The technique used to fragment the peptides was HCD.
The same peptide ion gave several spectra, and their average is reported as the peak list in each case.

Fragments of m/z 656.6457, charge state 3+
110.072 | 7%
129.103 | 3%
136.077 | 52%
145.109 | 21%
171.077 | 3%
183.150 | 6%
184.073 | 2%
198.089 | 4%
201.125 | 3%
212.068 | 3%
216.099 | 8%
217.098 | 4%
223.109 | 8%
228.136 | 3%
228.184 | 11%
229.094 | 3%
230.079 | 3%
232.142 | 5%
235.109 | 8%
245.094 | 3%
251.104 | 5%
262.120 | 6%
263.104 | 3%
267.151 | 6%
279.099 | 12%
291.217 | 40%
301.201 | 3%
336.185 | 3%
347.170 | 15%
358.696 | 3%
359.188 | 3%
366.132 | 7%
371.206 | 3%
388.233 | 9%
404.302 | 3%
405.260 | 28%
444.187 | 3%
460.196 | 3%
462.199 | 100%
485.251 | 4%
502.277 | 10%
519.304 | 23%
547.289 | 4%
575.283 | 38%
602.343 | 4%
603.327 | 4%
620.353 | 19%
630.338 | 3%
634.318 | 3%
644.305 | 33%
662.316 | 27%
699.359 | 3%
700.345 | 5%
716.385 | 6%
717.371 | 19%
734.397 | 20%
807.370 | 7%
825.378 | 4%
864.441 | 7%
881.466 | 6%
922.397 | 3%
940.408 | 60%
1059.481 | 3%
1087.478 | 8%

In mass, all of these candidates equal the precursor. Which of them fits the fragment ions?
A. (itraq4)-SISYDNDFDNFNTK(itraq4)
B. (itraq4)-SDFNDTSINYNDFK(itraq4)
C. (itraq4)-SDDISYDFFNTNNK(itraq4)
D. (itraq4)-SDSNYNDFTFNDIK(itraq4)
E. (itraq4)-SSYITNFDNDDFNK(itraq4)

Option C.

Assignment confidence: firm
Ion assignments: Imm-Y at 136.077, intact tag at 145.109, int. NT-H2O at 198.089, int. IS at 201.125, int. NT at 216.099, int. SY-CO at 223.109, int. NN at 229.094, b1+ at 232.142, int. DF-CO at 235.109, int. SY at 251.104, int. FN at 262.120, int. DF at 263.104, int. YD at 279.099, y1+ at 291.217, b2+ at 347.170, y5-H2O++ at 358.696, y5-NH3++ at 359.188, int. SYD at 366.132, y2-NH3+ at 388.233, y2+ at 405.260, b3-H2O+ at 444.187, b3+ at 462.199, y3-NH3+ at 502.277, y3+ at 519.304, a4+ at 547.289, b4+ at 575.283, y4-H2O+ at 602.343, y4-NH3+ at 603.327, y4+ at 620.353, a5+ at 634.318, b5-H2O+ at 644.305, b5+ at 662.316, y5-H2O+ at 716.385, y5-NH3+ at 717.371, y5+ at 734.397, b6-H2O+ at 807.370, b6+ at 825.378, y6-NH3+ at 864.441, y6+ at 881.466, b7-H2O+ at 922.397, b7+ at 940.408, a8+ at 1059.481, b8+ at 1087.478